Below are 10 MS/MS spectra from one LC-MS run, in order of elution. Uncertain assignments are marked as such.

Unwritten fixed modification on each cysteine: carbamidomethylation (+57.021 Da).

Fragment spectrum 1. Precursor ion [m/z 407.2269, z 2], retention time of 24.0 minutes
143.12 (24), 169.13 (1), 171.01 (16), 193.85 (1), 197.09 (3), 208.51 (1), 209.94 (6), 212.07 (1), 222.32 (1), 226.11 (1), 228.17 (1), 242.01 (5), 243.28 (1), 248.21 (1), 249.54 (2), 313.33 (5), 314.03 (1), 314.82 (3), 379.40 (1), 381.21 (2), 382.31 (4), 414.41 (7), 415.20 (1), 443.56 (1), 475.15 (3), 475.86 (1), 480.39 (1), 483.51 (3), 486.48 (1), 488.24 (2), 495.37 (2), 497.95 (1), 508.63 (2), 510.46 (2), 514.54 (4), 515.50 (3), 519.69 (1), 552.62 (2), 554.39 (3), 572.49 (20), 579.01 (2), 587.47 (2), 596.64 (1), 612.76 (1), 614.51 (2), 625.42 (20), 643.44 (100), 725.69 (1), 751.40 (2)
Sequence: GIAGTP(ox)GPK, probability 75%
Annotated peaks:
a2: 143.12
b2: 171.01
y7-H2O 2+: 313.33
b5-H2O: 382.31
y4: 414.41
b6-H2O: 495.37
y6-H2O: 554.39
y6: 572.49
y7-H2O: 625.42
y7: 643.44

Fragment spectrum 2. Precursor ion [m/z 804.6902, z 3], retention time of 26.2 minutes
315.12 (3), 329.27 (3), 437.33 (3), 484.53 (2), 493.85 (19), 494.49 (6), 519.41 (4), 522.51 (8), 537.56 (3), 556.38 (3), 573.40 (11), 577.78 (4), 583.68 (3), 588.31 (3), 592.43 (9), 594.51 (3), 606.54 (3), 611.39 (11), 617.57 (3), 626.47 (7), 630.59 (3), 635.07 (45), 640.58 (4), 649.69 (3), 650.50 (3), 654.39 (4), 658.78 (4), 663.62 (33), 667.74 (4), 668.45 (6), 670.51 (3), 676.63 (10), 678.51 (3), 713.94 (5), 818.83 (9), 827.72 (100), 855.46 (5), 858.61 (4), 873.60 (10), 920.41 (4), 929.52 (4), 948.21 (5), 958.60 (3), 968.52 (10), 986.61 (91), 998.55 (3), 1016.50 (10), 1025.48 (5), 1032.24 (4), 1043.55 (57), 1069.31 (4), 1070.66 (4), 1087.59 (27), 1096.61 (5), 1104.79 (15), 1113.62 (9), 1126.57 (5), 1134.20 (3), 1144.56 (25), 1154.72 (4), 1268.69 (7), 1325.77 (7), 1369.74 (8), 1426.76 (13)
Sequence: GESGNKGEP(ox)GSAGPQGP(ox)P(ox)GPSGEEGK, probability 60%; GESGNKGEP(ox)GSAGPQGP(ox)PGP(ox)SGEEGK, probability 5%; GESGNKGEP(ox)GSAGPQGPP(ox)GP(ox)SGEEGK, probability 5%
Annotated peaks, taking the likeliest candidate:
y10 2+: 493.85
y5: 519.41
y11 2+: 522.51
b6-NH3: 556.38
b6: 573.40
y6-H2O: 588.31
y6: 606.54
y13 2+: 635.07
y14 2+: 663.62
b15-H2O 2+: 676.63
y18 2+: 827.72
y9: 873.60
b10: 929.52
y10-H2O: 968.52
y10: 986.61
b11-H2O: 998.55
b11: 1016.50
y11-H2O: 1025.48
y11: 1043.55
b12: 1087.59
y24-H2O 2+ or b24 2+: 1104.79
y24 2+: 1113.62
b13-H2O: 1126.57
b13: 1144.56
y13: 1268.69
y14: 1325.77
b15: 1369.74
b16: 1426.76

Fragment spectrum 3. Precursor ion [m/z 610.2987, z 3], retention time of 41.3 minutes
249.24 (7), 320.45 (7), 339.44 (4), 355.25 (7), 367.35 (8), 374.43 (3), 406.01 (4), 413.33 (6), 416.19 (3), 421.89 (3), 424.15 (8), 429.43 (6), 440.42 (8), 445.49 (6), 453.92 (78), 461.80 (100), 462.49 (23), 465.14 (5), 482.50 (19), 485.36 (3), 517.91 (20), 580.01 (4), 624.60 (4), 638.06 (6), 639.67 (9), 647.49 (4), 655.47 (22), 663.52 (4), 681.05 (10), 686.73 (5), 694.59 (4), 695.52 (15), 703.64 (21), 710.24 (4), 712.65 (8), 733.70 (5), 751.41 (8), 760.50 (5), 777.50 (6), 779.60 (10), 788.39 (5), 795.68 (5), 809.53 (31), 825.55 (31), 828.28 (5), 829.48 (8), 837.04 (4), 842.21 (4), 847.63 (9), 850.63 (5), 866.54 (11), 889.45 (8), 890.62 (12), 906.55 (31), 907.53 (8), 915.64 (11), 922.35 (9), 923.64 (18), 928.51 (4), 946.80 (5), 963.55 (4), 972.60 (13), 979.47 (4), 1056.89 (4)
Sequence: VGPP(ox)GPSGNAGPP(ox)GP(ox)P(ox)GPAGK, probability 35%; VGPP(ox)GPSGNAGPP(ox)GPP(ox)GP(ox)AGK, probability 15%; VGPP(ox)GP(ox)SGNAGPP(ox)GPP(ox)GPAGK, probability 5%
Annotated peaks, taking the likeliest candidate:
b4: 367.35
y5: 429.43
y10 2+: 461.80
b8-H2O: 647.49
y7: 655.47
y8-NH3: 695.52
y16 2+: 703.64
y8: 712.65
a9: 751.41
b9 or y18-H2O 2+: 779.60
y9: 825.55
y19 2+: 837.04
b20 2+: 842.21
b10: 850.63
y10: 922.35
y11: 979.47

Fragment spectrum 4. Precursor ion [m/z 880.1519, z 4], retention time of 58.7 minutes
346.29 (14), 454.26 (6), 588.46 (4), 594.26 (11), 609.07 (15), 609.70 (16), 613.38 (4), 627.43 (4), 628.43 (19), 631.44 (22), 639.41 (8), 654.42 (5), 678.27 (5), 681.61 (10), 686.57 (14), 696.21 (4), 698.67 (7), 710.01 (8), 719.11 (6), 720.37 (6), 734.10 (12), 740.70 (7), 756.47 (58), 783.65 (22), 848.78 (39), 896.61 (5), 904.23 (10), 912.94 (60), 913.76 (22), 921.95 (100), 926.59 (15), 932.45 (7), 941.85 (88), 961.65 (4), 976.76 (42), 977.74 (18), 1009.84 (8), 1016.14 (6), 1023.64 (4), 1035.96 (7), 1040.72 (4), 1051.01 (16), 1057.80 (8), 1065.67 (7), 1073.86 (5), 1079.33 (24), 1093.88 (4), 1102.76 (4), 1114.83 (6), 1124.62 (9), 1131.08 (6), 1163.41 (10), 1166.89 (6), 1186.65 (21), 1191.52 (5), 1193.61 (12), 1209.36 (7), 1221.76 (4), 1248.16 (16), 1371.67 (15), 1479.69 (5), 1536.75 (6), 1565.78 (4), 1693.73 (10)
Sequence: GAP(ox)GDRGEP(ox)GPP(ox)GPAGFAGPP(ox)GADGQP(ox)GAKGEP(ox)GDAGAK, probability 65%; GAP(ox)GDRGEP(ox)GPP(ox)GPAGFAGP(ox)PGADGQP(ox)GAKGEP(ox)GDAGAK, probability 5%
Annotated peaks, taking the likeliest candidate:
y4: 346.29
y13 2+: 594.26
y20 3+: 609.07
y7-H2O: 613.38
b7: 627.43
y21 3+: 628.43
y7: 631.44
b15 2+: 681.61
y15 2+: 686.57
b16 2+: 710.01
b8: 756.47
b17 2+: 783.65
y20-H2O 2+: 904.23
y20 2+: 912.94
b10: 926.59
y21 2+: 941.85
y22 2+: 976.76
b11: 1023.64
y24 2+: 1079.33
b25 2+: 1102.76
y25 2+: 1114.83
b38 3+ or y37-H2O 3+: 1124.62
y26 2+: 1163.41
b26 2+: 1166.89
y13: 1186.65
y27 2+: 1191.52
b13: 1193.61
y28 2+: 1248.16
y15: 1371.67
b17: 1565.78
b19: 1693.73

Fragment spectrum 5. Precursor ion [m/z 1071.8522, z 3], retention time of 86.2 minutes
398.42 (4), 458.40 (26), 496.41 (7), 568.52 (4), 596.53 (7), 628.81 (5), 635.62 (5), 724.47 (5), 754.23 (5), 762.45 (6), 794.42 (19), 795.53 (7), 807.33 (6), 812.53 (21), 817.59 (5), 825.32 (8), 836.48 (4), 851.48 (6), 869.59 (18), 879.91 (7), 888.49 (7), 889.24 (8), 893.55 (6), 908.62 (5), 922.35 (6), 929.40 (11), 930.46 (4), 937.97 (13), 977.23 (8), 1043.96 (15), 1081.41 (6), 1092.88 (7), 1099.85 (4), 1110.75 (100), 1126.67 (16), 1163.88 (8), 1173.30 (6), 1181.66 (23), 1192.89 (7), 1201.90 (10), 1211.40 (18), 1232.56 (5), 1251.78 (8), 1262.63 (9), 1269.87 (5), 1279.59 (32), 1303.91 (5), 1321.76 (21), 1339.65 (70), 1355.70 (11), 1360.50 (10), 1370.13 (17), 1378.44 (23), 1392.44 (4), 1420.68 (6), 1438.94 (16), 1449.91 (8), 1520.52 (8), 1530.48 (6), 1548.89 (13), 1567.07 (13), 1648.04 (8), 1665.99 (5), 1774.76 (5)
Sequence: GPSGP(ox)P(ox)GPDGNKGEP(ox)GVVGAVGTAGPSGPSGLPGER, probability 25%; GPSGPP(ox)GP(ox)DGNKGEP(ox)GVVGAVGTAGPSGPSGLPGER, probability 25%; GP(ox)SGPP(ox)GPDGNKGEP(ox)GVVGAVGTAGPSGPSGLPGER, probability 15%
Annotated peaks, taking the likeliest candidate:
y4: 458.40
b9: 794.42
y8: 812.53
y9: 869.59
b20 2+: 888.49
b21 2+: 937.97
b25 2+: 1081.41
y12: 1110.75
y13: 1181.66
b28-H2O 2+: 1192.89
b28 2+ or y27-H2O 2+: 1201.90
a14: 1251.78
b14-NH3: 1262.63
b14: 1279.59
y15-H2O: 1321.76
y15: 1339.65
y16: 1438.94
b16: 1449.91
b35 2+: 1520.52
y34 2+: 1530.48
b17: 1548.89
y18: 1567.07
b18: 1648.04
y19: 1665.99

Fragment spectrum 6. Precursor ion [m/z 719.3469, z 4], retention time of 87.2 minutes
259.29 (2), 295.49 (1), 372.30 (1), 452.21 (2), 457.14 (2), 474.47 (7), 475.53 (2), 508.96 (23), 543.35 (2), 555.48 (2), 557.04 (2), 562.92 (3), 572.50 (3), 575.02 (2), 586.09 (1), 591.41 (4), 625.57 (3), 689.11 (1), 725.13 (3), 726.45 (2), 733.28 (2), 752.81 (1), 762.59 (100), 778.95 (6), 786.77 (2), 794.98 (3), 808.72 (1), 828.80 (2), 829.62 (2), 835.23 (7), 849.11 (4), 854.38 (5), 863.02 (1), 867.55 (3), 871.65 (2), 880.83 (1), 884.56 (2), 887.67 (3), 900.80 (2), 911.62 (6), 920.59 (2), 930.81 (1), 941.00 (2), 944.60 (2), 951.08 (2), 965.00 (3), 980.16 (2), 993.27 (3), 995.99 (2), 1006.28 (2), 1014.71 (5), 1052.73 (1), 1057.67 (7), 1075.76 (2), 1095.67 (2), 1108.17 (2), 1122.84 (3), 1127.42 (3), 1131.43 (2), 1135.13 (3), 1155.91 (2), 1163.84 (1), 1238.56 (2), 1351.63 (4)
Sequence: GEQGPP(ox)GPP(ox)GFQGLP(ox)GPSGPAGEVGKP(ox)GER, probability 30%
Annotated peaks:
b5-NH3: 452.21
y4: 474.47
y4 M+1: 475.53
y16 3+: 508.96
y16 2+: 762.59
y27 3+: 854.38
y8: 887.67
y19 2+: 911.62
b13: 1238.56
b14: 1351.63

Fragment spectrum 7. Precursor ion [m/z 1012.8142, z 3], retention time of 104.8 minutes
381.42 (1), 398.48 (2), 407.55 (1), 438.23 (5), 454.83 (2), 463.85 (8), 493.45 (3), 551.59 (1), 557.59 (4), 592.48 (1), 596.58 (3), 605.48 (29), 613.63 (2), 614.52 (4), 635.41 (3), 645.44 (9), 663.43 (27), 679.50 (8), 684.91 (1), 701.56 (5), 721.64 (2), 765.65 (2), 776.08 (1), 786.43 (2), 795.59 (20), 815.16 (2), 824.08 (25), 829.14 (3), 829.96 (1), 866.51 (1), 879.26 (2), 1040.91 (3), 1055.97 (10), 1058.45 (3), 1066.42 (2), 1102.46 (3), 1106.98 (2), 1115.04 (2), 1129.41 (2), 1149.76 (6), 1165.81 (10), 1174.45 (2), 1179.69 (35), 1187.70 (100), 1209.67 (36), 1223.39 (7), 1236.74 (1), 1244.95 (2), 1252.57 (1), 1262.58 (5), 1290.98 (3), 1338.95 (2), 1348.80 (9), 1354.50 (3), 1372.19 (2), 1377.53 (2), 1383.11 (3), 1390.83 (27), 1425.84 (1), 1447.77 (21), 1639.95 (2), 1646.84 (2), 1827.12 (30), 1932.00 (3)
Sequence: GLP(ox)GPPGAP(ox)GPQGFQGPPGEPGEPGASGPMGPR, probability 60%; GLPGPP(ox)GAP(ox)GPQGFQGPPGEPGEPGASGPMGPR, probability 10%
Annotated peaks, taking the likeliest candidate:
b5: 438.23
y10 2+: 463.85
y13 2+: 605.48
y6: 614.52
a8: 635.41
b8-H2O: 645.44
b8: 663.43
y7: 701.56
y17-H2O 2+: 786.43
y17 2+: 795.59
y18-H2O 2+: 815.16
y18 2+: 824.08
b23 2+: 1055.97
b12: 1058.45
y23 2+: 1102.46
y25 2+: 1187.70
y13: 1209.67
y26 2+: 1223.39
b14: 1262.58
y14: 1338.95
y29 2+: 1348.80
b31 2+: 1383.11
b15: 1390.83
b16: 1447.77
y18: 1646.84

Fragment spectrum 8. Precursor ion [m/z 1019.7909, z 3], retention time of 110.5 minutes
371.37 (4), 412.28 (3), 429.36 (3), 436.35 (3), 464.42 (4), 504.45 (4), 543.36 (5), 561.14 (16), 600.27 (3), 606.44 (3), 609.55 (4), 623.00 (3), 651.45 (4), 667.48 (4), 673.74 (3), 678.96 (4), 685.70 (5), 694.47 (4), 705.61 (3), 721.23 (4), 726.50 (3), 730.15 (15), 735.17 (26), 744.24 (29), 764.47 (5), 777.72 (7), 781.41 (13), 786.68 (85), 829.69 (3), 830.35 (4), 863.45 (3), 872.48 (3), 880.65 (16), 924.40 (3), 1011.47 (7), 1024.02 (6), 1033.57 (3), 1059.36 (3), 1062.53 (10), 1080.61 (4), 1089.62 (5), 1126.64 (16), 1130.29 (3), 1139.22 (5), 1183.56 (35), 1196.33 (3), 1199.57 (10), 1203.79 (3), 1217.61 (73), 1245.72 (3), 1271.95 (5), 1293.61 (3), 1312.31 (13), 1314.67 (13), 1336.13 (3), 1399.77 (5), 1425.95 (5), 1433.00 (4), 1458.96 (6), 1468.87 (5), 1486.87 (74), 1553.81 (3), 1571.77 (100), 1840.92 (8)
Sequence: GHP(ox)GAP(ox)GPSGSP(ox)GLP(ox)GVP(ox)GSMGDMVNYDEIK, probability 70%
Annotated peaks:
y3-H2O: 371.37
b5: 436.35
y4: 504.45
b7: 606.44
b14 2+: 609.55
y5: 667.48
b16 2+: 694.47
y13 2+: 730.15
b17-H2O 2+: 735.17
b17 2+: 744.24
y6-NH3: 764.47
y6: 781.41
y14 2+: 786.68
b20 2+: 872.48
y7: 880.65
y8: 1011.47
b23 2+: 1024.02
y20 2+: 1062.53
b24-H2O 2+: 1080.61
b24 2+: 1089.62
y9: 1126.64
b25 2+: 1139.22
y10: 1183.56
b26 2+: 1196.33
b14-H2O: 1199.57
b14: 1217.61
y11: 1314.67
b29 2+: 1399.77
b17-H2O: 1468.87
b17: 1486.87
y14-H2O: 1553.81
y14: 1571.77
y17: 1840.92

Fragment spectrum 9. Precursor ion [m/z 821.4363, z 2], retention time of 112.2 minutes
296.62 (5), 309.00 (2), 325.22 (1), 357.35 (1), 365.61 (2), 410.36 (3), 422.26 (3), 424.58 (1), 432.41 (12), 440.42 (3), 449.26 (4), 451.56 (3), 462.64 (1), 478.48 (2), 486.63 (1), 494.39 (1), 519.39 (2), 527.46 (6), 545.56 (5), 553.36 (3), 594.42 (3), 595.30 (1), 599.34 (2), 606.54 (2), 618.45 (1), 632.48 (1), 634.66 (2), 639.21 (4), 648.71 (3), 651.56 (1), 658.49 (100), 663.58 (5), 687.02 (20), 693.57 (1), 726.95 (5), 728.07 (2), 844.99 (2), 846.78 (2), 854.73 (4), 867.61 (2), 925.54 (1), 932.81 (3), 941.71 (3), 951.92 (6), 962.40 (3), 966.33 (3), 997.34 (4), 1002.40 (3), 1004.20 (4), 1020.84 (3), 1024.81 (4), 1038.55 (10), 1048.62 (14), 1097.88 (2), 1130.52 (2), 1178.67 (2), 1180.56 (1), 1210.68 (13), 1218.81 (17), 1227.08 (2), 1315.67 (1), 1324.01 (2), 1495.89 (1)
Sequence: GDPGPP(ox)GPPPVILPGMK, probability 70%
Annotated peaks:
y4: 432.41
b6-H2O: 519.39
y5-H2O: 527.46
y5: 545.56
y11 2+: 553.36
b7: 594.42
b7 M+1: 595.30
y6: 658.49
y14 2+: 687.02
y8: 854.73
y10: 1048.62
b13: 1210.68
y12: 1218.81
b16: 1495.89

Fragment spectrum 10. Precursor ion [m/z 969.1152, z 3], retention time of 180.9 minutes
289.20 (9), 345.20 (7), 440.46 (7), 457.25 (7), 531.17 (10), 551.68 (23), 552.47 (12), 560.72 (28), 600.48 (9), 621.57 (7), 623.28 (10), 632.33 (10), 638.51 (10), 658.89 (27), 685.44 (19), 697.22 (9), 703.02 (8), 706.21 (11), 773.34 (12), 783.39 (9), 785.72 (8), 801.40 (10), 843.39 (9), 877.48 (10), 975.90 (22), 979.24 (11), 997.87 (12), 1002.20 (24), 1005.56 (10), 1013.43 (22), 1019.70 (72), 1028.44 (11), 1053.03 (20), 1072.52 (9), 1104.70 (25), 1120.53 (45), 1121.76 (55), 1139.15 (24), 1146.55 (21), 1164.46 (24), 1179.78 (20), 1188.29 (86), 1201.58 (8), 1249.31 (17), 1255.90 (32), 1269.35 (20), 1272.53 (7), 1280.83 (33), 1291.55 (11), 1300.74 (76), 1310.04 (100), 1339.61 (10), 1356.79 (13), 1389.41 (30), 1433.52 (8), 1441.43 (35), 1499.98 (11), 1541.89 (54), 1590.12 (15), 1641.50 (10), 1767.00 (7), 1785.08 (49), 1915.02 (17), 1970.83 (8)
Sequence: APHPDQPEFTPVQDELEAMELWGP(ox)GV, probability 40%
Annotated peaks:
y4: 345.20
b12 2+: 658.89
y7: 773.34
b9: 1019.70
y10: 1104.70
b10: 1120.53
b21 2+: 1188.29
b22-H2O 2+: 1272.53
b22 2+: 1280.83
b23-H2O 2+: 1300.74
b23 2+: 1310.04
b14-H2O: 1541.89
y14: 1590.12

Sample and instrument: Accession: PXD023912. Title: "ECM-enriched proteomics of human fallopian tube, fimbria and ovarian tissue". Sample origin: Homo sapiens. Sample conditions: material: ovary; clinical group: healthy; extract: ECM-enriched fraction. Protein digestion was performed with trypsin. Data were collected on Q Exactive. Low-resolution MS/MS; allow 0.5 m/z on fragment masses.